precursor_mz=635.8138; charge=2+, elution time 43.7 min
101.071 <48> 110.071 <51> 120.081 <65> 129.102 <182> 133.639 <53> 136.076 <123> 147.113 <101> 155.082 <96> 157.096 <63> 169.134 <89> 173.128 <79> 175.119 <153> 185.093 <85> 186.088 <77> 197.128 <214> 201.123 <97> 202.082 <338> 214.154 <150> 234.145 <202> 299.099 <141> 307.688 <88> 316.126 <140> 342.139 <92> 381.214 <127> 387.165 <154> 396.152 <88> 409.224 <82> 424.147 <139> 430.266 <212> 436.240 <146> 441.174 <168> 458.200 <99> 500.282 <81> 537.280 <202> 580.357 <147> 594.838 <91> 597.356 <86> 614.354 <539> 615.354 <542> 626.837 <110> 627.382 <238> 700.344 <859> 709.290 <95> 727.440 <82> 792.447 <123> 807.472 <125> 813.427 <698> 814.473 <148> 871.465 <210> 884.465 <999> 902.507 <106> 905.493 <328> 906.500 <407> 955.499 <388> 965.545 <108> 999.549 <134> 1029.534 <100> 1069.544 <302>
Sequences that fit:
  SNNAAIYQFSR (almost certain, 99%)
Modifications: none
Elemental formula: C55H83N17O18
Residues whose order the peaks leave open: S1-N2, F9-S10
Peak labels:
101.071 → Q immonium
120.081 → F immonium
136.076 → Y immonium
175.119 → y_1
186.088 → internal NA
202.082 → b_2
299.099 → b_3-NH3
316.126 → b_3
387.165 → b_4
409.224 → y_3
441.174 → b_5-NH3
458.200 → b_5
537.280 → y_4
700.344 → y_5
813.427 → y_6
884.465 → y_7
955.499 → y_8
1069.544 → y_9
Further peaks fit a co-eluting peptide: VRQPVGPGNPSSIPSPVSK (3+), giving y_1 147.113, y_2 234.145, y_4 430.266, b_5 580.357, y_6 614.354, y_7 727.440, y_8 814.473, b_9 905.493

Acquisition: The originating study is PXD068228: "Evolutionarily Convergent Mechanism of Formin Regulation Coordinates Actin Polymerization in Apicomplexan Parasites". Species: Toxoplasma gondii ME49. The sample: strain: ME49; extract: in-gel tryptic digest. Digestion of the proteins employed trypsin. Spectra from Orbitrap Eclipse.